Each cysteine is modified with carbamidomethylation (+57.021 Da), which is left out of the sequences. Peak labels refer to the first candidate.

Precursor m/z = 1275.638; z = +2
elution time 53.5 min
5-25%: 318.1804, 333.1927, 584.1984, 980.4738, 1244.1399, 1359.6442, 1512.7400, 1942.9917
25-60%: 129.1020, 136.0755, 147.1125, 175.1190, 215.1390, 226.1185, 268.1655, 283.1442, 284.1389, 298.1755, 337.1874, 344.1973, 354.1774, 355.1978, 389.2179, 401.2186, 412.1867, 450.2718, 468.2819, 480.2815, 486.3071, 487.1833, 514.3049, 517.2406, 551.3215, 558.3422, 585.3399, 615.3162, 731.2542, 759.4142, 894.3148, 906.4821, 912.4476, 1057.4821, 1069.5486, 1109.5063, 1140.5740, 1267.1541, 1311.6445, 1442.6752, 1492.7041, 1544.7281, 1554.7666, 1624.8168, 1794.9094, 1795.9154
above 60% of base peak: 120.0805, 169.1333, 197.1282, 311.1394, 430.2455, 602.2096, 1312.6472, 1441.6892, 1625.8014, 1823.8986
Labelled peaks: 147.1125 (y1 +K), 333.1927 (y2 +W), 430.2455 (y3 +P), 558.3422 (y4 +K), 759.4142 (y6 +SN), 906.4821 (y7 +F), 1069.5486 (y8 +Y), 1140.5740 (y9 +A), 1312.6472 (y11 +GN[Deamidated]), 1441.6892 (y12 +E), 1554.7666 (y13 +I), 1625.8014 (y14 +A), 1795.9154 (y16 +GL), 1942.9917 (y17 +F), 311.1394 (b2 +YF), 412.1867 (b3 +T), 129.1020 (y1-18), 283.1442 (a2), 298.1755 (int(TPV)), 318.1804 (int(FGL)), 344.1973 (int(PVF)), 389.2179 (int(FGLA)), 401.2186 (int(PVFG)), 514.3049 (int(PVFGL)), 585.3399 (int(PVFGLA)), 120.0805 (imm. F), 136.0755 (imm. Y)
Best match: YFTPVFGLAIEGN[Deamidated]AYFSNKPWK
Posterior probability: 98%
Modifications: deamidation on N13
Chemical formula: C125H172N26O32
Theoretical neutral mass: 2549.2631 Da
Matched intensity: 47%
Backbone bonds with an ion: 16 of 21
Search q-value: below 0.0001
Order not fixed by the main ion series: Y1-F2, P4-V5, G7-L8, G12-N13, S17-N18

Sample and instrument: The sample analysed here came from Prevotella intermedia ATCC 25611 = DSM 20706. The sample: strain: ATCC 25611; medium: brain-heart infusion and tryptic soy broth with hemin, vitamin K and cysteine; time: 24 h growth. Proteins were subjected to digestion with trypsin. These spectra were measured on Orbitrap Fusion Lumos.